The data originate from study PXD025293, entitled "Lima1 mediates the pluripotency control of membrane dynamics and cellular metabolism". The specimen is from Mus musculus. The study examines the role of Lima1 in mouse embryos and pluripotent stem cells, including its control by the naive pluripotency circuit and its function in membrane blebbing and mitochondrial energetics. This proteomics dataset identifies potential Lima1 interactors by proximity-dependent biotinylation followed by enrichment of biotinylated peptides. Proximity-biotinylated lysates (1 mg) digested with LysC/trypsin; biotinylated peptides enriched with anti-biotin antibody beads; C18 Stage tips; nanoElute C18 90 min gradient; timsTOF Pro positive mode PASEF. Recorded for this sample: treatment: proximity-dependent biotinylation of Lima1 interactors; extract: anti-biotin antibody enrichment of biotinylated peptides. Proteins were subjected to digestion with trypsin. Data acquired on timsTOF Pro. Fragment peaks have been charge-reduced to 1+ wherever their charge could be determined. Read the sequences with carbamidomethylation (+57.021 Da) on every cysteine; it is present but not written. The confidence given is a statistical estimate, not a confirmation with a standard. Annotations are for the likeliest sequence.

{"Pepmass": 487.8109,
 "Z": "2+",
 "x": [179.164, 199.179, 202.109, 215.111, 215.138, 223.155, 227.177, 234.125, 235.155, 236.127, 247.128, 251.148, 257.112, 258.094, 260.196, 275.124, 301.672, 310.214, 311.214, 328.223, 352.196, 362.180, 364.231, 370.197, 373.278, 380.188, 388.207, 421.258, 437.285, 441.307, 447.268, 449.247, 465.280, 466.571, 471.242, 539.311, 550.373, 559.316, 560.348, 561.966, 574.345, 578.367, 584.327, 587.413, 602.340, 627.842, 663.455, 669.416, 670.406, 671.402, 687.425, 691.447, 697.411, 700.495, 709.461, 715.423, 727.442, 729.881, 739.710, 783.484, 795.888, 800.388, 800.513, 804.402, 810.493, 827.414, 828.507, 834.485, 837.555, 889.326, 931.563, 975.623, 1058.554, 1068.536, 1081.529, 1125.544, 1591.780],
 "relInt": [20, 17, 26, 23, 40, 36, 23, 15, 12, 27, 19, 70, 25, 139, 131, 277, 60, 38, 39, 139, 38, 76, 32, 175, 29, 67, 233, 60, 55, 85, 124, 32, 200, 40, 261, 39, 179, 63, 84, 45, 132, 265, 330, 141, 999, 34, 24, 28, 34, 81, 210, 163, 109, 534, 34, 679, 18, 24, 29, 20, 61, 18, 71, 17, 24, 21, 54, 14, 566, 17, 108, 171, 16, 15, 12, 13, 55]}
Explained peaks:
260.196	y2
373.278	y3
587.413	y5
700.495	y6
837.555	y7
275.124	b2
388.207	b3
602.340	b5
301.672	b5++
715.423	b6
828.507	b7
257.112	b2-H2O
370.197	b3-H2O
471.242	b4-H2O
236.127	b4-H2O++
584.327	b5-H2O
697.411	b6-H2O
810.493	b7-H2O
247.128	a2
574.345	a5
687.425	a6
800.513	a7
199.179	int. LL-CO
215.138	int. LT
223.155	int. HL-CO
227.177	int. LL
251.148	int. HL
310.214	int. LTL-H2O
328.223	int. LTL
352.196	int. HLT
441.307	int. LTLL
465.280	int. HLTL
Potential peptides:
- HHLTLLLK (0.99)
Elemental formula: C46H79N13O10
Theoretical neutral mass: 973.6073 Da
Mass error: -0.0 ppm
Explained intensity: 70%
Bond coverage: 6 of 7
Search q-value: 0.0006
From protein: Nuclear receptor-binding protein (Nrbp1, Q99J45)
Location: 460-467
Precursor neutral mass: 973.607 Da